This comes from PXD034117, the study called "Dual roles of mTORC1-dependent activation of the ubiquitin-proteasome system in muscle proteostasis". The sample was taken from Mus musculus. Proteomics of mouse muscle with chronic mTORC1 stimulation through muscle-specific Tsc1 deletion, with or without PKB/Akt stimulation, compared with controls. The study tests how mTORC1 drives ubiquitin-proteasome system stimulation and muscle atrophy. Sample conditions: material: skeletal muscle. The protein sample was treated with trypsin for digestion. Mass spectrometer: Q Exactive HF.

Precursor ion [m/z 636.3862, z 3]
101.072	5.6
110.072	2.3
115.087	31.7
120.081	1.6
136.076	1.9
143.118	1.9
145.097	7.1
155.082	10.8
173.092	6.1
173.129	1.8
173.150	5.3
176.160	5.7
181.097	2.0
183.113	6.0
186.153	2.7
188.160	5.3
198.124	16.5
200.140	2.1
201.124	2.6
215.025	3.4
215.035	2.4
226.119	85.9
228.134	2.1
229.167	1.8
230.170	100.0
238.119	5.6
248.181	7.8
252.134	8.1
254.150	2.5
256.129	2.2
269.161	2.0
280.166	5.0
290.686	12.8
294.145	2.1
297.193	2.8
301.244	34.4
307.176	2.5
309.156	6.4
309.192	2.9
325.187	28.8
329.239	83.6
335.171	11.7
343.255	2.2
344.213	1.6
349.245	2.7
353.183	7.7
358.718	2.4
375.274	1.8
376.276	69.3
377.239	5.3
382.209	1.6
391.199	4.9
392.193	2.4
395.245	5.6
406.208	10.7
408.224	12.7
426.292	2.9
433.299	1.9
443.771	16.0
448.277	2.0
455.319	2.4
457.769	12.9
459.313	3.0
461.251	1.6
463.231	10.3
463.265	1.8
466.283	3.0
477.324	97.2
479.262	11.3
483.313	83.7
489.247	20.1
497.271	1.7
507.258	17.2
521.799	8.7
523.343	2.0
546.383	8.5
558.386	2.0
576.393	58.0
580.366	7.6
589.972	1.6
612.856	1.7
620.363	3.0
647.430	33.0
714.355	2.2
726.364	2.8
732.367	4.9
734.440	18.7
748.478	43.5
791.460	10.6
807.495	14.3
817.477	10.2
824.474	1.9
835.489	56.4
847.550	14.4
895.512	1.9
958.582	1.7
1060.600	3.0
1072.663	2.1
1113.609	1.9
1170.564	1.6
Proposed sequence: [+229.1629]-VPGPPGTPQVTAVTK[+229.1629] (confidence 99%)
PTMs: a TMT 6/10/11-plex tag on the N-terminus and a TMT 6/10/11-plex tag on K15; Elemental formula: C81[13C]8H149N19[15N]2O24; Precursor error: +3.9 ppm; Matched intensity: 77%; Measured neutral mass: 1906.137 Da; Order not shown by the fragments: P5-G6, P8-Q9
What each peak is:
376.276: y1
477.324: y2
576.393: y3
647.430: y4
748.478: y5
847.550: y6
1072.663: y8
329.239: b1
426.292: b2
483.313: b3
580.366: b4
734.440: b6
835.489: b7
1060.600: b9
459.313: y2-H2O
558.386: y3-H2O
958.582: y7-NH3
817.477: b7-H2O
301.244: a1
455.319: a3
807.495: a7
145.097: internal TA-CO
155.082: internal PG
173.092: internal TA
173.129: internal VT-CO
183.113: internal VT-H2O
198.124: internal PQ-CO
200.140: internal QV-CO
201.124: internal VT
226.119: internal PQ
228.134: internal QV
238.119: internal PGT-H2O
252.134: internal PGP
256.129: internal PGT
309.156: internal GPPG
325.187: internal PQV
353.183: internal PPGT
406.208: internal PGPPG
497.271: internal PQVTA
507.258: internal PGPPGT
101.072: immonium Q
230.170: cleaved tag